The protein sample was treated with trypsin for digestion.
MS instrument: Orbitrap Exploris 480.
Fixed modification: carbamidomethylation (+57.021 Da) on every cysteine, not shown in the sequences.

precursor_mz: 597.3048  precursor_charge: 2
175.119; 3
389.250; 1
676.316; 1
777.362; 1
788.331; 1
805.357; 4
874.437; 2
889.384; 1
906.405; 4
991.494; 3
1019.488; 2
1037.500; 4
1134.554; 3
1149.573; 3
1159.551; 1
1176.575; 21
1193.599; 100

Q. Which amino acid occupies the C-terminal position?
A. Arginine (R)

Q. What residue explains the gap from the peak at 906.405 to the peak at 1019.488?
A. The spacing of 113.083 matches leucine or isoleucine (L/I), whose residue mass is 113.084.

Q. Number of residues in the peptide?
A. The peptide has 9 residues.

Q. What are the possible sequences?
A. RYQNNETIR - 99%

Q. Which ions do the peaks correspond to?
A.
y1: 175.119
y3: 389.250
b5: 676.316
a6: 777.362
b6-NH3: 788.331
b6: 805.357
y7: 874.437
b7-NH3: 889.384
b7: 906.405
a8: 991.494
b8: 1019.488
y8: 1037.500
prec: 1193.599

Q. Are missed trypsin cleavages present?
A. 1 found, after R1.